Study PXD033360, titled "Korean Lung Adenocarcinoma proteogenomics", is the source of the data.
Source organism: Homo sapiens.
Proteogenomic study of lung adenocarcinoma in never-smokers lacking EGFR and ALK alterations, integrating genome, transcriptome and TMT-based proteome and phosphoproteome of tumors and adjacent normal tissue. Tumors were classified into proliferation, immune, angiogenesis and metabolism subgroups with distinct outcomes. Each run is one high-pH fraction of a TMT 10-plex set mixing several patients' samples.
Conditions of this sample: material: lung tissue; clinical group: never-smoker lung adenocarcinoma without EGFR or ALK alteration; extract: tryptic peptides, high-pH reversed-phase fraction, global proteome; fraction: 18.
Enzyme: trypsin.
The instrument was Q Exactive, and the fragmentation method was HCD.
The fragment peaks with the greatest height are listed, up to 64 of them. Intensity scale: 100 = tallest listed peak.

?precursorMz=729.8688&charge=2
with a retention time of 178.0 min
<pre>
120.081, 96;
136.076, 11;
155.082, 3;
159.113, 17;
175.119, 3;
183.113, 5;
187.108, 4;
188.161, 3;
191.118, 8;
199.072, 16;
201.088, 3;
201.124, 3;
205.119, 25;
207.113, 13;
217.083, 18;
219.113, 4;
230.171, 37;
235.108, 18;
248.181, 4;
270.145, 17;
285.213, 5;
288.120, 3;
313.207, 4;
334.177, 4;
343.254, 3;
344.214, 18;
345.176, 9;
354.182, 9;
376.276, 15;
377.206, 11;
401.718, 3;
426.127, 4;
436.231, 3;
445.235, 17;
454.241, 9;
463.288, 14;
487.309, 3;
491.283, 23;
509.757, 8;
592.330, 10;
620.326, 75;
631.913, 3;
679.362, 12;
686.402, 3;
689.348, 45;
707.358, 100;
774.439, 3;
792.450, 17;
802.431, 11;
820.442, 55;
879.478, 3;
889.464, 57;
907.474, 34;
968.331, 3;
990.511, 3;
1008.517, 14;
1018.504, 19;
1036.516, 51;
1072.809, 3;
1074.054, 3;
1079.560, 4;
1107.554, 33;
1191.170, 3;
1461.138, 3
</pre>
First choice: (+229.16)-NFESLSEAFSV (confidence 0.99)
Formula: C63[13C]4H100N13[15N]O22 | Error: -0.7 ppm | Intensity explained: 82% | Backbone bonds with an ion: 9 of 10 | Protein: Dolichyl-diphosphooligosaccharide--protein glycosyltransferase subunit 2 (RPN2, P04844) | Protein positions: 245-255 | Organism: Homo sapiens | Neutral mass: 1457.723 Da | Termini: one end was not made by the enzyme
Peak labels:
F immonium	120.081
SL-18 internal	183.113
y2-18	187.108
AF-28 internal	191.118
ES-18 internal	199.072
EA internal	201.088
SL internal	201.124
y2	205.119
FS-28 internal	207.113
ES internal	217.083
AF internal	219.113
cleaved tag	230.171
FS internal	235.108
SEA internal	288.120
y3-18	334.177
b1	344.214
a2	463.288
b2	491.283
a3	592.330
b3	620.326
a4	679.362
b4-18	689.348
b4	707.358
a5	792.450
b5-18	802.431
b5	820.442
a6	879.478
b6-18	889.464
b6	907.474
a7	1008.517
b7-18	1018.504
b7	1036.516
a8	1079.560
b8	1107.554